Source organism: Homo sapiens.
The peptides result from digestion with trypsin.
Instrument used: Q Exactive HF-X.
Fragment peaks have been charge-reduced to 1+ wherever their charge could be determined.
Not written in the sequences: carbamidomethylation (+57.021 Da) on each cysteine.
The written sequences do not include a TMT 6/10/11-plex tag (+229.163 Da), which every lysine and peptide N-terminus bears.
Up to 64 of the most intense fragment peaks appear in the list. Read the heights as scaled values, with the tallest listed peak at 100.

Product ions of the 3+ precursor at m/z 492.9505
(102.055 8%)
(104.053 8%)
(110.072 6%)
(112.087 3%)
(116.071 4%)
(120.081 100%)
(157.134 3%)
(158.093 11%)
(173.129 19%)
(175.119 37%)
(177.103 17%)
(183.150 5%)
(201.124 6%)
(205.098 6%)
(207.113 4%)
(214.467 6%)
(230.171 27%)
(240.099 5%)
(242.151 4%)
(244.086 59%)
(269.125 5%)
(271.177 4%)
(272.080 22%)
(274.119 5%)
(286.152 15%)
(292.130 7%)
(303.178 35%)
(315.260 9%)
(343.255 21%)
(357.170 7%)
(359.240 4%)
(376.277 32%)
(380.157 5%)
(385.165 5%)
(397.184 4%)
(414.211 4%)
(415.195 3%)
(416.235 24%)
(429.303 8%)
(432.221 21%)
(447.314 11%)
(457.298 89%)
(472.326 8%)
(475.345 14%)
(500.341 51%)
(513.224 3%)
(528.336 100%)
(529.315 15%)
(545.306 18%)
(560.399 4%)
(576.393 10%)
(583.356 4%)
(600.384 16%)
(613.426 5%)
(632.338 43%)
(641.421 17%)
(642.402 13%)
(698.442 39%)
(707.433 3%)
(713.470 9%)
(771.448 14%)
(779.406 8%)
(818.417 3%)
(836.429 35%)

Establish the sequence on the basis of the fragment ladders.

Precursor m/z 492.9505 at 3+ works out to 1475.830 Da neutral mass.

y ladder from the C-terminus, baseline water + proton = 19.018:
y1 175.119: +156.101 = R
y2 303.178: +128.059 = Q
y3 432.221: +129.043 = E
y4 545.306: +113.085 = L/I
y5 632.338: +87.032 = S
y6 779.406: +147.068 = F
y7 836.429: +57.023 = G
Remaining mass between the last y ion and MH+: 640.41 = a gap of unknown composition

b series, N-terminal residue first, counted from a proton (1.007):
b1 343.255: +342.248 = L/I with the terminal +229.16
b2 457.298: +114.043 = N
b3 528.336: +71.038 = A
b4 641.421: +113.085 = L/I
b5 698.442: +57.021 = G

The assignment is LNALGFSLEQR, and calculation gives its mass as 1475.830 Da. The steps do not tell L from I, so the letters chosen there are not shown by the ladders.

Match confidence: 99%
Explained peaks: [(175.12, "y1"), (303.18, "y2"), (432.22, "y3"), (545.31, "y4"), (632.34, "y5"), (779.41, "y6"), (836.43, "y7"), (343.26, "b1"), (457.30, "b2"), (528.34, "b3"), (641.42, "b4"), (698.44, "b5"), (158.09, "y1-NH3"), (286.15, "y2-NH3"), (414.21, "y3-H2O"), (415.20, "y3-NH3"), (818.42, "y7-H2O"), (315.26, "a1"), (429.30, "a2"), (500.34, "a3"), (613.43, "a4"), (173.13, "SL-CO internal"), (177.10, "GF-CO internal"), (201.12, "SL internal"), (205.10, "GF internal"), (242.15, "ALG internal"), (274.12, "GFS-H2O internal"), (292.13, "GFS internal"), (102.06, "immonium E"), (112.09, "immonium R-NH3"), (120.08, "immonium F"), (230.17, "tag ion")]